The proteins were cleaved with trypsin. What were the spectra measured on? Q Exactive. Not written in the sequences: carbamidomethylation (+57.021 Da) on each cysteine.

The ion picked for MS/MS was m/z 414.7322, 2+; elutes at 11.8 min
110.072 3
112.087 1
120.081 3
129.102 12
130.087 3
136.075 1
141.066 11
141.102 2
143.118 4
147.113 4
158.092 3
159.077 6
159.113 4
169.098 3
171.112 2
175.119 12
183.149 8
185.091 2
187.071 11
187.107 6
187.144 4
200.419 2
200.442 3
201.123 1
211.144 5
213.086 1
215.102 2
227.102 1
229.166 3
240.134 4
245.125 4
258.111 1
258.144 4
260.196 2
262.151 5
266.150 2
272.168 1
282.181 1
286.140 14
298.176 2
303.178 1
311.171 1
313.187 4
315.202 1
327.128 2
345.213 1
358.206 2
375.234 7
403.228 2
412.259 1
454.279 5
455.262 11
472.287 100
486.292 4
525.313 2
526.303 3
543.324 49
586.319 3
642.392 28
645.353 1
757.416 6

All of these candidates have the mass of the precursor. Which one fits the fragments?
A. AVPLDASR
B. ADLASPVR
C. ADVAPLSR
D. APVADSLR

The peptide is ADVAPLSR (C).

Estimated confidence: 0.99
Ion assignments: 112.087: imm. R-NH3, 141.102: int AP-CO, 143.118: int VA-CO, 158.092: y1-NH3+, 159.077: a2+, 169.098: int AP, 171.112: int VA, 175.119: y1+, 183.149: int PL-CO, 187.071: b2+, 187.107: int DV-CO, 201.123: int LS, 211.144: int PL, 215.102: int DV, 245.125: y2-NH3+, 258.144: a3+, 262.151: y2+, 272.168: y5++, 282.181: int APL, 286.140: b3+, 298.176: int PLS, 313.187: y6-NH3++, 358.206: y3-NH3+, 375.234: y3+, 454.279: y4-H2O+, 455.262: y4-NH3+, 472.287: y4+, 525.313: y5-H2O+, 526.303: y5-NH3+, 543.324: y5+, 642.392: y6+, 757.416: y7+